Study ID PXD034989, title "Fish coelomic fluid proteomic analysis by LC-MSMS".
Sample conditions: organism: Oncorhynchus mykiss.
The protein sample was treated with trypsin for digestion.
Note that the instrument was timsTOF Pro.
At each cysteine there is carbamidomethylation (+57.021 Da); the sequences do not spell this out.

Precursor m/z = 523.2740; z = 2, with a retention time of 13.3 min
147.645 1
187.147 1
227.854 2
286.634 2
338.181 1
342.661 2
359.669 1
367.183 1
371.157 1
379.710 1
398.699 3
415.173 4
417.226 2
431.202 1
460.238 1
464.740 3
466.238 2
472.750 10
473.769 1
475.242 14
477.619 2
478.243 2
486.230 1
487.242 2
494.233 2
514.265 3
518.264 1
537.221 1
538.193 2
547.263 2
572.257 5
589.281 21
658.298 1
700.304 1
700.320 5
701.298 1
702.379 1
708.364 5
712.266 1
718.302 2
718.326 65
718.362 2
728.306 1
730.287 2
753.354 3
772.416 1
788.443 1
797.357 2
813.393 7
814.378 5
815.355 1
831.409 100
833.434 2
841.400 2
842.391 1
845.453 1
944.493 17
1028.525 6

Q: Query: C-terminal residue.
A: Arginine, i.e. R.

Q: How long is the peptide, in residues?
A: Number of residues: 8.

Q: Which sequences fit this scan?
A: TLLENHYR
How sure: 99%

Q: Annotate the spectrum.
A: y4-NH3^2 at 286.63 | y2 at 338.18 | y5^2 at 359.67 | int(NHY) at 415.17 | y7^2 at 472.75 | y3 at 475.24 | int(LENH) at 494.23 | p-H2O^2 at 514.27 | y4-NH3 at 572.26 | y4 at 589.28 | y5-H2O at 700.32 | y5-NH3 at 701.30 | b6 at 708.36 | y5 at 718.33 | y6-H2O at 813.39 | y6-NH3 at 814.38 | y6 at 831.41 | y7 at 944.49

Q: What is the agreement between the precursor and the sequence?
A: Error -1.7 ppm vs. calculated m/z 523.2749.

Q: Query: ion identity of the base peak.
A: Peak at m/z 831.409, assigned y6: the last 6 residues (LENHYR), charge 1+.